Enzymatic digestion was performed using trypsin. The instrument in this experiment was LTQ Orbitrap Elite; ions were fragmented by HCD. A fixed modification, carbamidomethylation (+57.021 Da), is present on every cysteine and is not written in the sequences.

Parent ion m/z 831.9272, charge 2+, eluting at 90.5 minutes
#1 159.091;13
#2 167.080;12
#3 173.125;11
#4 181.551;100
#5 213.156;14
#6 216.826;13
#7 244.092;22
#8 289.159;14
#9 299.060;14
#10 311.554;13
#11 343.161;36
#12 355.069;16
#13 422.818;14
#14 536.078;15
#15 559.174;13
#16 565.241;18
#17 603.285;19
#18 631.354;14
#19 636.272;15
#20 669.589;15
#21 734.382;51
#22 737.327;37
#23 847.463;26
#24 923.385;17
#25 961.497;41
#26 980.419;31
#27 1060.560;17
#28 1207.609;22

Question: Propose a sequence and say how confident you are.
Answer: NEVLM[Oxidation]VNIGSLSTGGR
Confidence: firm
Other candidates: none found

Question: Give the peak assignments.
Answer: b2 at 244.092, y3 at 289.159, b3 at 343.161, b5 at 603.285, y8 at 734.382, y9 at 847.463, y10 at 961.497, y11 at 1060.560, y12 at 1207.609